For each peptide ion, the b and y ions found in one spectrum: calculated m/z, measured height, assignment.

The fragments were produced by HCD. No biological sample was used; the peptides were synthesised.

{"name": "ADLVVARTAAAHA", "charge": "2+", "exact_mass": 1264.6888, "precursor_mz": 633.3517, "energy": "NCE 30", "msms": [[187.071,9,"b2"],[227.114,43,"y2"],[298.151,12,"y3"],[300.155,31,"b3"],[399.224,11,"b4"],[483.778,14,"y10++"],[540.320,37,"y11++"],[588.828,28,"b12++"],[597.833,24,"y12++"],[697.374,7,"y7"],[768.411,21,"y8"],[867.480,30,"y9"],[968.552,16,"b10"],[1039.589,100,"b11"]]}

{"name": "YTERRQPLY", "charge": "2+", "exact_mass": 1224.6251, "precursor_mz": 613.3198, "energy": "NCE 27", "msms": [[392.218,12,"y3"],[416.743,100,"y6++"],[417.714,25,"b6++"],[522.783,12,"b8++"],[531.788,100,"y8++"]]}

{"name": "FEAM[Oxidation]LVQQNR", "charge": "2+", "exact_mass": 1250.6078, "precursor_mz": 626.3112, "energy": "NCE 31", "msms": [[175.119,12,"y1"],[277.118,61,"b2"],[289.162,14,"y2"],[348.155,33,"b3"],[379.219,2,"y6++"],[417.220,29,"y3"],[452.737,7,"y7++"],[488.256,13,"y8++"],[495.191,18,"b4"],[545.279,100,"y4"],[608.275,16,"b5"],[644.347,93,"y5"],[707.343,5,"b6"],[757.432,83,"y6"],[835.402,2,"b7"],[904.467,26,"y7"],[975.504,51,"y8"],[1104.547,6,"y9"]]}

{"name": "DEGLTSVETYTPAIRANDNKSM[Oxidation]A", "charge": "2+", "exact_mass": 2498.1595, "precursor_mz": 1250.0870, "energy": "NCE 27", "msms": [[302.098,42,"b3"],[415.182,42,"b4"],[452.217,17,"y4"],[516.230,50,"b5"],[566.260,100,"y5"],[603.262,25,"b6"],[702.330,17,"b7"],[831.373,25,"b8"],[899.425,42,"y16++"],[932.421,17,"b9"],[948.960,33,"y17++"],[992.476,67,"y18++"],[1022.468,25,"y9"],[1043.000,75,"y19++"],[1095.484,17,"b10"],[1128.052,67,"y21++"],[1132.046,50,"b21++"],[1135.552,25,"y10"],[1192.574,67,"y22++"],[1196.532,50,"b11"],[1205.563,42,"b22++"],[1303.642,100,"y12"],[1404.690,50,"y13"],[1567.753,17,"y14"]]}

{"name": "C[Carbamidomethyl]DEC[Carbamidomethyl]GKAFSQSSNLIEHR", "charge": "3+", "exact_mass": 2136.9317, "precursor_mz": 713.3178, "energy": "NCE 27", "msms": [[175.119,27,"y1"],[276.065,58,"b2"],[312.178,52,"y2"],[405.107,36,"b3"],[434.735,24,"y7++"],[441.220,61,"y3"],[478.251,36,"y8++"],[542.281,12,"y9++"],[554.305,100,"y4"],[585.797,15,"y10++"],[592.229,15,"b10++"],[635.745,12,"b11++"],[694.849,27,"y12++"],[736.282,15,"b13++"],[781.432,33,"y6"],[787.408,52,"y14++"],[792.825,45,"b14++"],[867.423,82,"y15++"],[868.464,97,"y7"],[931.944,82,"y16++"],[955.496,97,"y8"],[968.360,33,"b8"],[1170.586,15,"y10"]]}

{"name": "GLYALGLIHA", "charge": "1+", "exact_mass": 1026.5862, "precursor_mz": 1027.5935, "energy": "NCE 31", "msms": [[227.114,100,"y2"],[334.176,34,"b3"],[340.198,32,"y3"],[405.213,36,"b4"],[453.282,10,"y4"],[510.303,29,"y5"],[518.297,19,"b5"],[575.319,52,"b6"],[623.388,19,"y6"],[688.403,46,"b7"],[694.425,7,"y7"],[801.487,7,"b8"],[857.488,4,"y8"],[938.546,17,"b9"]]}

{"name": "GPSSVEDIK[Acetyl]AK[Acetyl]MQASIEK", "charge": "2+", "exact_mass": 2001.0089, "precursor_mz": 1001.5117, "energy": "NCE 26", "msms": [[147.113,15,"y1"],[242.114,11,"b3"],[276.155,16,"y2"],[329.146,4,"b4"],[389.239,15,"y3"],[428.214,12,"b5"],[476.271,30,"y4"],[547.309,23,"y5"],[557.257,15,"b6"],[672.284,15,"b7"],[675.367,23,"y6"],[785.368,29,"b8"],[787.908,4,"y13++"],[806.408,47,"y7"],[807.396,5,"b15++"],[955.473,25,"b9"],[973.001,5,"y17++"],[976.513,54,"y8"],[1026.510,14,"b10"],[1047.550,87,"y9"],[1196.616,19,"b11"],[1217.656,100,"y10"],[1327.656,15,"b12"],[1330.740,35,"y11"],[1445.767,46,"y12"],[1574.809,56,"y13"],[1673.878,6,"y14"]]}

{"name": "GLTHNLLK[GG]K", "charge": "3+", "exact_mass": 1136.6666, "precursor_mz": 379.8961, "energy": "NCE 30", "msms": [[147.113,100,"y1"],[171.113,99,"b2"],[272.160,11,"b3"],[389.251,66,"y2"],[409.219,21,"b4"],[433.764,53,"y6++"],[484.288,37,"y7++"],[502.335,27,"y3"],[523.262,61,"b5"],[540.830,46,"y8++"],[615.419,68,"y4"],[636.346,90,"b6"],[729.462,43,"y5"],[749.430,46,"b7"]]}

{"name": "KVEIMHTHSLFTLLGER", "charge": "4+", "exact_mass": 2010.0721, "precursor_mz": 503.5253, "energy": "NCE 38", "msms": [[175.119,38,"y1"],[228.171,4,"b2"],[237.637,5,"y4++"],[304.162,5,"y2"],[357.213,3,"b3"],[361.183,97,"y3"],[470.297,2,"b4"],[474.267,100,"y4"],[488.755,9,"b8++"],[532.271,21,"b9++"],[587.351,28,"y5"],[588.813,12,"b10++"],[601.338,2,"b5"],[662.348,5,"b11++"],[688.399,15,"y6"],[712.871,2,"b12++"],[738.397,6,"b6"],[835.467,5,"y7"],[839.444,5,"b7"],[976.503,2,"b8"]]}

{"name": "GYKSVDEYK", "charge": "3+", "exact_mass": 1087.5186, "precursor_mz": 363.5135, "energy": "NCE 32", "msms": [[147.113,75,"y1"],[221.092,10,"b2"],[310.176,100,"y2"],[349.187,6,"b3"],[434.724,7,"y7++"],[436.219,32,"b4"],[439.219,20,"y3"],[535.287,4,"b5"],[554.246,43,"y4"],[650.314,2,"b6"],[653.314,10,"y5"],[740.346,38,"y6"],[868.441,2,"y7"]]}

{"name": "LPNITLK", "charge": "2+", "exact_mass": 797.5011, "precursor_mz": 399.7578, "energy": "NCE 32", "msms": [[147.113,25,"y1"],[211.144,6,"b2"],[260.197,15,"y2"],[325.187,27,"b3"],[343.216,100,"y6++"],[361.245,32,"y3"],[438.271,1,"b4"],[474.329,23,"y4"],[539.319,9,"b5"],[588.372,65,"y5"],[685.424,84,"y6"]]}

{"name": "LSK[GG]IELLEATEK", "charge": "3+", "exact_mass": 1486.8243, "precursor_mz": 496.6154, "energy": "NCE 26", "msms": [[147.113,8,"y1"],[201.123,6,"b2"],[276.155,5,"y2"],[343.198,7,"b5++"],[345.687,18,"y6++"],[399.740,10,"b6++"],[402.229,6,"y7++"],[443.261,8,"b3"],[448.240,38,"y4"],[456.282,4,"b7++"],[556.345,9,"b4"],[577.283,100,"y5"],[644.361,9,"y10++"],[685.388,40,"b5"],[687.877,16,"y11++"],[690.367,62,"y6"],[798.472,58,"b6"],[803.451,25,"y7"],[911.556,6,"b7"],[932.494,8,"y8"],[1045.578,3,"y9"]]}

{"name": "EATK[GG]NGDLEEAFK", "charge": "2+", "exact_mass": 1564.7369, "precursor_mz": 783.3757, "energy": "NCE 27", "msms": [[147.113,19,"y1"],[201.087,8,"b2"],[294.181,25,"y2"],[302.135,2,"b3"],[365.218,21,"y3"],[494.261,19,"y4"],[544.273,5,"b4"],[623.304,20,"y5"],[632.812,28,"y10++"],[658.315,6,"b5"],[683.336,76,"y11++"],[715.337,3,"b6"],[718.854,8,"y12++"],[736.388,18,"y6"],[851.415,9,"y7"],[908.436,72,"y8"],[943.448,3,"b8"],[1022.479,100,"y9"],[1072.491,5,"b9"],[1201.533,4,"b10"],[1264.617,15,"y10"],[1272.570,3,"b11"],[1365.664,8,"y11"],[1419.639,3,"b12"]]}